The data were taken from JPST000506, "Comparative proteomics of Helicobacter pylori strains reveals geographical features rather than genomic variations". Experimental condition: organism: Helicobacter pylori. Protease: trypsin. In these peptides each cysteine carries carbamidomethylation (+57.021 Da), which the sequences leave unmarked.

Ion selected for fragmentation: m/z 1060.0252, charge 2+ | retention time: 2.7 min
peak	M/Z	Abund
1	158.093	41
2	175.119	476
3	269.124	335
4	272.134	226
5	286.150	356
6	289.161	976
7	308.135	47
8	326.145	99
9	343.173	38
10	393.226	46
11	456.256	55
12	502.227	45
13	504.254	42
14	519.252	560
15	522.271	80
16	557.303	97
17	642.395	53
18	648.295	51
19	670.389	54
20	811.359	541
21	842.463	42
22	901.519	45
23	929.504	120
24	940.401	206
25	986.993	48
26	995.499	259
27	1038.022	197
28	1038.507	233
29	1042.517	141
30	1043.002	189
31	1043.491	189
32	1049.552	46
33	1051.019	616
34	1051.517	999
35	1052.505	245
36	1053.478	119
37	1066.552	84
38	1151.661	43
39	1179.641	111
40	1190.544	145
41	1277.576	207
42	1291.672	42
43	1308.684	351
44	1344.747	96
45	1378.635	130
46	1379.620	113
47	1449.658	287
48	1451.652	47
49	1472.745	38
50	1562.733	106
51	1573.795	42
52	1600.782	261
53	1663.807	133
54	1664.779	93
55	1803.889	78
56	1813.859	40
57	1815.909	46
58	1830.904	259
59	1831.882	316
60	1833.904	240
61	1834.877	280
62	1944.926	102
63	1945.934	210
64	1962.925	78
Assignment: ERGITIATSHIEYETENR, almost certain, 99%
Mods: none
Formula: C89H143N27O33
Monoisotopic mass: 2118.0342 Da
Precursor neutral mass: 2118.036 Da
Order not shown by the fragments: T15-E16
Fragment assignments: y1+ = 175.12; y2+ = 289.16; y4+ = 519.25; y5+ = 648.30; y6+ = 811.36; y7+ = 940.40; y8+ = 1053.48; y9+ = 1190.54; y10+ = 1277.58; y11+ = 1378.64; y12+ = 1449.66; y13+ = 1562.73; y14+ = 1663.81; y16+ = 1833.90; y17++ = 995.50; b2+ = 286.15; b3+ = 343.17; b4+ = 456.26; b5+ = 557.30; b6+ = 670.39; b8+ = 842.46; b9+ = 929.50; b10+ = 1066.55; b11+ = 1179.64; b12+ = 1308.68; b14+ = 1600.78; b16+ = 1830.90; b17+ = 1944.93; y1-NH3+ = 158.09; y2-NH3+ = 272.13; y4-NH3+ = 502.23; y17-NH3++ = 986.99; b2-NH3+ = 269.12; b3-NH3+ = 326.15; b12-NH3+ = 1291.67; b16-NH3+ = 1813.86; a6+ = 642.40; precursor-H2O++ = 1051.02; precursor-NH3++ = 1051.52; b17+ iso1 = 1945.93